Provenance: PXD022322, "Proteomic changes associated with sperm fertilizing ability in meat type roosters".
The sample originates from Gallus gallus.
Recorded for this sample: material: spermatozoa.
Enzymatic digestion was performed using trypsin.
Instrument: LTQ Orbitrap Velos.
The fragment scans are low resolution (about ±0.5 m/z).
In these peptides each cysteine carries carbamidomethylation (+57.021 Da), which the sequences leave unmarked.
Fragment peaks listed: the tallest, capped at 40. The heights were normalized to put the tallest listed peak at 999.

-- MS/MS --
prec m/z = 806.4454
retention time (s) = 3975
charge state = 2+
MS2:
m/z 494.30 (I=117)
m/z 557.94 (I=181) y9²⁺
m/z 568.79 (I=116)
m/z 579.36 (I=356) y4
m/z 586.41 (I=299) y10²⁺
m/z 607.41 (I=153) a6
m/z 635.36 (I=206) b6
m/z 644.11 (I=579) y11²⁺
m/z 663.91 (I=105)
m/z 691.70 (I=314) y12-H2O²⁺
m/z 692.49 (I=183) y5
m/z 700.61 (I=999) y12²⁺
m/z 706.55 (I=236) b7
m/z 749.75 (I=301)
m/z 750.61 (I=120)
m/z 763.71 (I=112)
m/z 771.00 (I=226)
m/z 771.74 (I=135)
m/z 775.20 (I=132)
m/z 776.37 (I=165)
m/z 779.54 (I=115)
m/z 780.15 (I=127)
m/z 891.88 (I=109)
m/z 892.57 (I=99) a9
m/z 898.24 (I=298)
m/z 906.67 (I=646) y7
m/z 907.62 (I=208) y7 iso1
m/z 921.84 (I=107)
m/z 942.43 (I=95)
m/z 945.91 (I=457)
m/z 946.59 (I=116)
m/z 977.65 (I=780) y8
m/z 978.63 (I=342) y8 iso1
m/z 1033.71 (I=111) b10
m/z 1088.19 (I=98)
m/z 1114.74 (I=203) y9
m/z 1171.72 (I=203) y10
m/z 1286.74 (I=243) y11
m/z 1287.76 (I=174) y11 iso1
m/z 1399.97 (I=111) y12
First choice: LVIN[Deamidated]GHAITIFQER 99%
PTMs: deamidation on N4 | Monoisotopic mass: 1610.8780 Da | Precursor mass error: -1.1 ppm | Bonds covered: 8 of 13 | Protein match: Glyceraldehyde-3-phosphate dehydrogenase (GAPDH, P00356) | Species: Gallus gallus